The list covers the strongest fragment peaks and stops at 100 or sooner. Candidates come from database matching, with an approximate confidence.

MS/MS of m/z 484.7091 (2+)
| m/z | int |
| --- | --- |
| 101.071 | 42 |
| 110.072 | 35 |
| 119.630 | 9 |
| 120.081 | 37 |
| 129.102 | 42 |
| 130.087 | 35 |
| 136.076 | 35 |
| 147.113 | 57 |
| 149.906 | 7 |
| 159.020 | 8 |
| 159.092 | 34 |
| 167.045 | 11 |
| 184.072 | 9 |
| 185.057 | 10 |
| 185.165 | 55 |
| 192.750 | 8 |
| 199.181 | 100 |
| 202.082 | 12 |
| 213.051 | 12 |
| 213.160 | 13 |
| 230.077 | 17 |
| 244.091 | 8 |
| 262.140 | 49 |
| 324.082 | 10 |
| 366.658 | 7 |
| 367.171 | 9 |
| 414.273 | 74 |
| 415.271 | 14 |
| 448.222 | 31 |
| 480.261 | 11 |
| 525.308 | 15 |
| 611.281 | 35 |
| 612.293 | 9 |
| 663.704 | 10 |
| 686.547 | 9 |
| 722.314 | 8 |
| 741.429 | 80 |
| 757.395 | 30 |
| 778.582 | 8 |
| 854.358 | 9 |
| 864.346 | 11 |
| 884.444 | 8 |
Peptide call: NDQYWDK
How sure: very strong
Calculated mass: 967.4036 Da
Precursor mass error: +0.1 ppm
Cleavages seen: 5 of 6
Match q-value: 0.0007
Precursor neutral mass: 967.404 Da
Marked peaks: {"147.113": "y1", "262.140": "y2", "448.222": "y3", "611.281": "y4", "230.077": "b2", "129.102": "y1-H2O", "130.087": "y1-NH3", "722.314": "y5-NH3", "213.051": "b2-NH3", "202.082": "a2", "101.071": "Q immonium", "136.076": "Y immonium", "159.092": "W immonium"}

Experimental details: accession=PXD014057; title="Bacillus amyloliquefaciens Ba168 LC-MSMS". Species sampled: Bacillus amyloliquefaciens. Proteins were subjected to digestion with trypsin. Recorded on Q Exactive.